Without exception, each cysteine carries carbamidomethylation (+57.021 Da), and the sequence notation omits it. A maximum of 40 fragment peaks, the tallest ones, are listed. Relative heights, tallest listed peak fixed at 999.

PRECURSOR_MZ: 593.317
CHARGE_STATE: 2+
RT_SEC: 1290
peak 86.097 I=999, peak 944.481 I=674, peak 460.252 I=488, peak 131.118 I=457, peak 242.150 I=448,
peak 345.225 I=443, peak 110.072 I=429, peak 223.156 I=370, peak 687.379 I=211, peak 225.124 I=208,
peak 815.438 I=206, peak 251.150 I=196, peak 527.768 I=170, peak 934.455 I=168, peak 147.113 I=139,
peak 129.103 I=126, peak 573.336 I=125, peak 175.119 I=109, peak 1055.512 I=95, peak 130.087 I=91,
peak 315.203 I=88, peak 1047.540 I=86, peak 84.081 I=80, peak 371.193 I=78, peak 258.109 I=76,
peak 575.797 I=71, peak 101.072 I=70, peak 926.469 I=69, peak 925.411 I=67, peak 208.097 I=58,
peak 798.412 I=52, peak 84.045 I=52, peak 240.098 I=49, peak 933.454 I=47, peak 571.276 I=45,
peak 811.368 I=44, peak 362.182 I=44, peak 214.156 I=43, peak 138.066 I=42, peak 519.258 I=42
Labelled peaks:
86.10,immonium L/I
944.48,y8
460.25,y4
242.15,b2
345.23,y3
687.38,y6
225.12,b2-NH3
815.44,y7
527.77,y9-H2O(2+)
573.34,y5
175.12,y1
1055.51,y9-NH3
371.19,b3
258.11,int(QE)
101.07,immonium Q
926.47,y8-H2O
798.41,y7-NH3
84.05,immonium E-H2O
240.10,int(QE-H2O)
214.16,a2
Peptide: LQEQNIDGLR
Conf.: 99%
Not ruled out: none close
Formula: C49H84N16O18
Calculated mass: 1184.6149 Da
Explained intensity: 63%
Bonds covered: 7 of 9
Source protein: Protein translocase subunit SecD (secD, A0A6L9JLN6)
Taxon: Photorhabdus laumondii
Residues whose order the peaks leave open: L1-Q2, G8-L9

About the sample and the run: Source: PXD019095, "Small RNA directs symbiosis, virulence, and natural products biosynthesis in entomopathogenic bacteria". Organism(s): Photorhabdus laumondii. Proteins were cut into peptides with trypsin. Instrument: Q Exactive.